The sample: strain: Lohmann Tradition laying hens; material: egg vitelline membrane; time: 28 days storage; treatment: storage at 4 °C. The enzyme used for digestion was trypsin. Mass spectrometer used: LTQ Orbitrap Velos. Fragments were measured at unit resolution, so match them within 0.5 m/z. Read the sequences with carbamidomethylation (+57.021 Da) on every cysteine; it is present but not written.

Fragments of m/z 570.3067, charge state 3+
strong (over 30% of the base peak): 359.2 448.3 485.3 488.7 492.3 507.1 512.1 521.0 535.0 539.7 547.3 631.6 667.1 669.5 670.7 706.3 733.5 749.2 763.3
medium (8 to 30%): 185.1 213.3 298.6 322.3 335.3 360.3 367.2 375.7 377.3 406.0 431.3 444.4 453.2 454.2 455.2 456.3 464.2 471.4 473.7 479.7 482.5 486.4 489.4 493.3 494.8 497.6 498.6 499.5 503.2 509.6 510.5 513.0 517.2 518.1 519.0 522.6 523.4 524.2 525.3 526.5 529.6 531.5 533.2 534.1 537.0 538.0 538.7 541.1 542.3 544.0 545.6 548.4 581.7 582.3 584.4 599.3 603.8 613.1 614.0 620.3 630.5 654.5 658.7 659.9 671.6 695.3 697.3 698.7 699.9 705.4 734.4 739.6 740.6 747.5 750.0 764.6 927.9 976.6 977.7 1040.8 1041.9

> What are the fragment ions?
{"322.3": "y(2) +M(ox)R", "485.3": "y(3) +Y", "669.5": "y(5) +IA", "670.7": "y(11)^2+", "706.3": "y(12)^2+ +A", "471.4": "b(5)", "521.0": "b(10)^2+", "613.1": "b(12)^2+ +IA", "512.1": "b(10)-18^2+", "486.4": "y(3) iso1"}

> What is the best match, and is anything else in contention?
- ANIATVKNDIIAYM(ox)R | 98%